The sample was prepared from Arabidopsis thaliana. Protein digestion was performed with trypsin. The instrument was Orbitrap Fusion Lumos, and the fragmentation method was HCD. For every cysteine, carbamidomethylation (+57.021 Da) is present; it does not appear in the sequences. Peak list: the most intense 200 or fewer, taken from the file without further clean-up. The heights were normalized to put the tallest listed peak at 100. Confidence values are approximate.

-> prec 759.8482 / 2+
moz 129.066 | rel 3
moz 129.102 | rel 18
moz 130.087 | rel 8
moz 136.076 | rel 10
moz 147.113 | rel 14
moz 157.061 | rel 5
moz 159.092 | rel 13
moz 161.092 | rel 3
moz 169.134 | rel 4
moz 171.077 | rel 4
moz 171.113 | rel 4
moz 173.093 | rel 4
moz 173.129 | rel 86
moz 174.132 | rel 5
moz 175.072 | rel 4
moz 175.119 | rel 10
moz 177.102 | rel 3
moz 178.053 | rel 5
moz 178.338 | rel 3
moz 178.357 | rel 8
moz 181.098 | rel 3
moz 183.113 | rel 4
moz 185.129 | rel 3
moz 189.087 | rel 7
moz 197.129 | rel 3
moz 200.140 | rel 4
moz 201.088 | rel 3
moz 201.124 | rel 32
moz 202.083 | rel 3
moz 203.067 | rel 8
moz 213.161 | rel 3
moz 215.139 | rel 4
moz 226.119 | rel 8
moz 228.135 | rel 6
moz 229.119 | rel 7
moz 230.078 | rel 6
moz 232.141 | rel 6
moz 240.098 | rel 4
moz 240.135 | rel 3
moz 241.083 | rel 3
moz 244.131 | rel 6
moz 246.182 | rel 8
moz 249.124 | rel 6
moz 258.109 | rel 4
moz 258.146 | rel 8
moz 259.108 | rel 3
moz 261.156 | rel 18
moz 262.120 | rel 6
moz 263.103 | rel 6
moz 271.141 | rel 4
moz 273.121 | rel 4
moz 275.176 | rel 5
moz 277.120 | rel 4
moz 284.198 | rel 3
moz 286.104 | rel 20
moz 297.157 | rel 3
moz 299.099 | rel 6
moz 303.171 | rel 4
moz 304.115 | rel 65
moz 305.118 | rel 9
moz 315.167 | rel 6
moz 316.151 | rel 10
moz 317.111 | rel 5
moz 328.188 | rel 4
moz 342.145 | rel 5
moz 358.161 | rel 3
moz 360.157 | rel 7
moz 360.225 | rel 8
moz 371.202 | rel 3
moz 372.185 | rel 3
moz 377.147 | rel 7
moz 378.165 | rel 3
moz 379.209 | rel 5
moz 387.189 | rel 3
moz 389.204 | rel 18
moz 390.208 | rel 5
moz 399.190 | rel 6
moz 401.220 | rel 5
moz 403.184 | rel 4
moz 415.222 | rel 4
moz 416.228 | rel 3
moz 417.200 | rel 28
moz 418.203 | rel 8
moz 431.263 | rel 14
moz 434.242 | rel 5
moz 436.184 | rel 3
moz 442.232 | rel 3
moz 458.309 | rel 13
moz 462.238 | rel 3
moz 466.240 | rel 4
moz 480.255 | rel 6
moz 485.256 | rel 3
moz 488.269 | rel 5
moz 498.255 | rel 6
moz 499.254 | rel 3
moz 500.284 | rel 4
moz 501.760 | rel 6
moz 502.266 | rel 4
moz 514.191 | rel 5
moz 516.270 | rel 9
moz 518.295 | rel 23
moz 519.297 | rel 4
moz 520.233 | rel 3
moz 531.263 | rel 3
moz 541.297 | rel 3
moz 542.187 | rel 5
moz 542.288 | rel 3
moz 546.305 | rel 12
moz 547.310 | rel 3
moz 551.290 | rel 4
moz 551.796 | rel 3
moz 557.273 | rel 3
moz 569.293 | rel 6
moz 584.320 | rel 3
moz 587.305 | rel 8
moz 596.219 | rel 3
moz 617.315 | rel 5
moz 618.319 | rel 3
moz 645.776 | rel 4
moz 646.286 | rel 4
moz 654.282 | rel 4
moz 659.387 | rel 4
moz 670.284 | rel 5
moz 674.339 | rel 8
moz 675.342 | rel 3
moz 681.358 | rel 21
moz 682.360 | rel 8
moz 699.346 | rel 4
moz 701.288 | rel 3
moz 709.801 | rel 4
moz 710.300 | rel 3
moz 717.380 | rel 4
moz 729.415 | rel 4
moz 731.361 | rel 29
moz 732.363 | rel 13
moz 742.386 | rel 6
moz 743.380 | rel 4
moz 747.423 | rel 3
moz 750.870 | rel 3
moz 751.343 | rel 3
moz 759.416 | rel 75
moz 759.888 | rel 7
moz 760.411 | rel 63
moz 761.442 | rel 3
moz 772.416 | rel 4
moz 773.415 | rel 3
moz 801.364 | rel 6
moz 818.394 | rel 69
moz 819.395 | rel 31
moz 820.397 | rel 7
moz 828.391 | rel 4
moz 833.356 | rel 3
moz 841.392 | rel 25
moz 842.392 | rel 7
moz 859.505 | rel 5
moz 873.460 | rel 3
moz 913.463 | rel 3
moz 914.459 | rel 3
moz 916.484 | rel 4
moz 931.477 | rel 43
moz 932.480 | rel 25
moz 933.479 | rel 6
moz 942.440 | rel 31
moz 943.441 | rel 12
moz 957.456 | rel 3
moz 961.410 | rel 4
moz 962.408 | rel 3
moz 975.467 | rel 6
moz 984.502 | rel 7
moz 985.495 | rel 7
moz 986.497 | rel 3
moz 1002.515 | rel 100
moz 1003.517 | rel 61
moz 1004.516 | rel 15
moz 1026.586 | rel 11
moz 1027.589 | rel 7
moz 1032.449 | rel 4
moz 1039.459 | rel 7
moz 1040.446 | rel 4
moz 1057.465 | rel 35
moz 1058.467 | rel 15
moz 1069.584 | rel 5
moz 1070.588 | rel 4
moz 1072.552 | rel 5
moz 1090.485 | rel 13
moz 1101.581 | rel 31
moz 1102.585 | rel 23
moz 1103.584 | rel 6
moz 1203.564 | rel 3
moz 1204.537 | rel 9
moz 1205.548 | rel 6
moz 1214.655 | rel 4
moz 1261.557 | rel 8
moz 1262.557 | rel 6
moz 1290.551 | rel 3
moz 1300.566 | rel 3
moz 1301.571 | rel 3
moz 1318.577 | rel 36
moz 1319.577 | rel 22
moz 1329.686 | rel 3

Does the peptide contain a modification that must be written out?
Modifications to report: none.

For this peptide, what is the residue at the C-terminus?
K (lysine).

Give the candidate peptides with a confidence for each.
SLGGFDTCYSGQVK
Estimated confidence: confident

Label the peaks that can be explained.
y1	147.113
y2	246.182
y4	431.263
y5	518.295
y6	681.358
y7	841.392
y8	942.440
y9	1057.465
y10	1204.537
y11	1261.557
y12	1318.577
b2	201.124
b3	258.146
b4	315.167
b5	462.238
y1-H2O	129.102
y1-NH3	130.087
y5-H2O	500.284
y9-H2O	1039.459
y9-NH3	1040.446
y9-H2O++	520.233
y12-H2O	1300.566
b2-H2O	183.113
b3-H2O	240.135
b4-H2O	297.157
a2	173.129
a5	434.242
precursor-NH3++	751.343
int(LGG)	228.135
int(GGF)	262.120
int(SGQ)	273.121
int(GGFD)	377.147
int(YSGQ)	436.184
Imm-Y	136.076
a2 isotope	174.132
y5 isotope	519.297
y6 isotope	682.360
y7 isotope	842.392
y8 isotope	943.441
y9 isotope	1058.467
y10 isotope	1205.548
y11 isotope	1262.557
y12-H2O isotope	1301.571
y12 isotope	1319.577

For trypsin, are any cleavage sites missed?
Zero.

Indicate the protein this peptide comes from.
Eukaryotic aspartyl protease family protein (MOJ9.20, F4K5B9), residues 367 to 380; it is shared, with other genes numbering 2.